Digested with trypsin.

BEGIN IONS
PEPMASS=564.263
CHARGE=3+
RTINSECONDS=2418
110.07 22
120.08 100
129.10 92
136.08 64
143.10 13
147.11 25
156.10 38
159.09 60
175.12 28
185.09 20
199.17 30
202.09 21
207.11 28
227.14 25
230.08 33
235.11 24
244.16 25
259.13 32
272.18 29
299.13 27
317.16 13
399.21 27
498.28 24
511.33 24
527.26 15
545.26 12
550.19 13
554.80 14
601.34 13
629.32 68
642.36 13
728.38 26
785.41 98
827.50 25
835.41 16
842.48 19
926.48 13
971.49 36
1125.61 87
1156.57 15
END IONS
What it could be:
- NDSFAANWGVMVSHR [confident]
Modifications: none
Elemental formula: C73H107N23O22S
Calculated mass: 1689.7682 Da
Intensity explained: 41%
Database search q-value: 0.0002
Measured neutral mass: 1689.767 Da
Residues the ladder does not order: N1-D2, S3-A5, A6-N7, S13-H14
Interpreted peaks: imm(H) at 110.07, imm(F) at 120.08, imm(W) at 159.09, y1 at 175.12, b2 at 230.08, y3 at 399.21, y4 at 498.28, y5 at 629.32, y6 at 728.38, y7 at 785.41, y8 at 971.49, y10 at 1156.57